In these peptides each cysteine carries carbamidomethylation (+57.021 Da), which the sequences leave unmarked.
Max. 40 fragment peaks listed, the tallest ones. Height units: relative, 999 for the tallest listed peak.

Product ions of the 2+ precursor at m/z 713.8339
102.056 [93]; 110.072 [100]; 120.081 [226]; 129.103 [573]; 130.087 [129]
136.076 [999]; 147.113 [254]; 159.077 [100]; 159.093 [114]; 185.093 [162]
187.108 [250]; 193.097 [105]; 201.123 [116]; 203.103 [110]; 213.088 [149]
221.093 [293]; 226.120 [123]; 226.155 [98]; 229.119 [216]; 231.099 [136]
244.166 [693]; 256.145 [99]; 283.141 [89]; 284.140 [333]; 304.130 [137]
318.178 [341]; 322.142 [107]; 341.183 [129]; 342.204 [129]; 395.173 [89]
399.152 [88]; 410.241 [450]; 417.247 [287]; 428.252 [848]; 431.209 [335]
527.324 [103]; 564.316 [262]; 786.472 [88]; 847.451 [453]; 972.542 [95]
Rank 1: YGTEEPWFVGNK 0.99
Formula: C67H91N15O20; Matched intensity: 50%; Cleavages seen: 7 of 11; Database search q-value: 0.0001; Protein match: Glutathione transferase (gst-1, Q7S5R3); Location: 161-172; Measured neutral mass: 1425.653 Da
Peak annotations:
102.056,imm(E)
120.081,imm(F)
129.103,y1-H2O
130.087,y1-NH3
136.076,imm(Y)
147.113,y1
159.093,imm(W)
193.097,a2
221.093,b2
304.130,b3-H2O
318.178,y3
322.142,b3
417.247,y4
431.209,int(PWF)
564.316,y5
847.451,y7

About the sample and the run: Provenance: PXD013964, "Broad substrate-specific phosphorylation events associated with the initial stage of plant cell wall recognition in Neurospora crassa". The analysed material came from Neurospora crassa. Experimental condition: strain: FGSC 2489; genotype: wild type; medium: Vogel's salts, pre-grown on 2% sucrose; treatment: D-xylose; dose: 2 mM; time: 2 minute. The protein sample was treated with trypsin for digestion. Instrument of acquisition: Q Exactive.